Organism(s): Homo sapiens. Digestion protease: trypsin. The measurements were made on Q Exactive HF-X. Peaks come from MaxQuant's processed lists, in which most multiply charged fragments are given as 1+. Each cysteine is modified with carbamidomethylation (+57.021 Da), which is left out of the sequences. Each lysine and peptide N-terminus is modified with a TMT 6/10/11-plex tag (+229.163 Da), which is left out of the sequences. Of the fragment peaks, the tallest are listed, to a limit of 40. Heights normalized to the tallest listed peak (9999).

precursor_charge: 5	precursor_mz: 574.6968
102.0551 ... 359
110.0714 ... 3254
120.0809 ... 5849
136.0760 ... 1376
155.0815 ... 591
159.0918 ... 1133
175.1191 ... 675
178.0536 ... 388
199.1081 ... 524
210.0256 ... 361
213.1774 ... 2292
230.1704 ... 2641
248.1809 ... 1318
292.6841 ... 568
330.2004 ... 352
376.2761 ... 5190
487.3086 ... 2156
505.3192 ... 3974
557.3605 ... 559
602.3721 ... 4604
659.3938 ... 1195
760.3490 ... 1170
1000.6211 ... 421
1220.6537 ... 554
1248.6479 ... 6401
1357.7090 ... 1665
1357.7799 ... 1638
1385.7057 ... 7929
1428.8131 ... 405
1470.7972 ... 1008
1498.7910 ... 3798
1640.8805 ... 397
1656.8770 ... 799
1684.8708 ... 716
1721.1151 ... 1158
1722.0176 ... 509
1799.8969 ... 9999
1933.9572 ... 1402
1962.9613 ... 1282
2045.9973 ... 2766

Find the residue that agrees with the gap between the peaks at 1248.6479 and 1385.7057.
With a residue mass of 137.0589, histidine (H) matches the gap of 137.0578.

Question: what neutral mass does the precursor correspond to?
2868.448 Da, obtained as 5 × (m/z − 1.00728).

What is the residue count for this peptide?
Residue count: 17.

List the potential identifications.
- NWDDMKHLWDYTFGPEK, very high

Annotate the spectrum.
  102.0551 Imm-E
  110.0714 Imm-H
  120.0809 Imm-F
  136.0760 Imm-Y
  155.0815 internal-GP
  159.0918 Imm-W
  230.1704 intact tag
  292.6841 y3-H2O++
  330.2004 y4++
  376.2761 y1
  487.3086 y2-H2O
  505.3192 y2
  602.3721 y3
  659.3938 y4
  760.3490 b4
  1220.6537 a6
  1248.6479 b6
  1357.7090 a7
  1385.7057 b7
  1470.7972 a8
  1498.7910 b8
  1656.8770 a9
  1684.8708 b9
  1799.8969 b10
  1962.9613 b11
  2045.9973 b12-H2O

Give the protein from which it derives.
Actin-related protein 2 (ACTR2, P61160), residues 81 to 97.

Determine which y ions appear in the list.
y1, y2, y3 and y4.

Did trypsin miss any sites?
1, namely after K6.

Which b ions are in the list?
b4, b6, b7, b8, b9, b10 and b11.